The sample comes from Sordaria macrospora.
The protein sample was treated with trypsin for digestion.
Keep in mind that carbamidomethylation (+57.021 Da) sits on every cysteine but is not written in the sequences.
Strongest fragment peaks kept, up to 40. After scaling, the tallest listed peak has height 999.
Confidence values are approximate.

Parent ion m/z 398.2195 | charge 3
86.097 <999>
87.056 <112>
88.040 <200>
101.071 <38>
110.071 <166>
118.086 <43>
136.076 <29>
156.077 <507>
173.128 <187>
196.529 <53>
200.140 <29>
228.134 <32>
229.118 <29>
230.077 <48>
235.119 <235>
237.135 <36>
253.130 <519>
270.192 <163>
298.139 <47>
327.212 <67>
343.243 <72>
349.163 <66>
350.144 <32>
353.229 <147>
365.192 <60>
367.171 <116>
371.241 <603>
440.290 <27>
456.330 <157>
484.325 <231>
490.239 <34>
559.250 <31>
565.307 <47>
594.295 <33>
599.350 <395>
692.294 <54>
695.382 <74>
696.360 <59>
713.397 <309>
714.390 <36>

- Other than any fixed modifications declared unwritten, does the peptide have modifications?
  No, nothing to report.

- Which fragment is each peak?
    86.097 imm(L/I)
  87.056 imm(N)
  88.040 imm(D)
  110.071 imm(H)
  156.077 y1+
  200.140 int. NI-CO
  228.134 int. NI
  229.118 int. ID
  230.077 int. DN
  235.119 y2-H2O+
  253.130 y2+
  270.192 b2+
  343.243 a3+
  349.163 y3-H2O+
  350.144 y3-NH3+
  353.229 b3-H2O+
  367.171 y3+
  371.241 b3+
  456.330 a4+
  484.325 b4+
  594.295 y5+
  599.350 b5+
  692.294 y6-NH3+
  695.382 b6-H2O+
  696.360 b6-NH3+
  713.397 b6+

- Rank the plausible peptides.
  {"RLTIDNINPH": "99%"}

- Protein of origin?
  Glutamate pyruvate transaminase (SMACR_06144, A0A8S8ZJI5), residues 8 to 17.

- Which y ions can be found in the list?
  y1, y2, y3 and y5.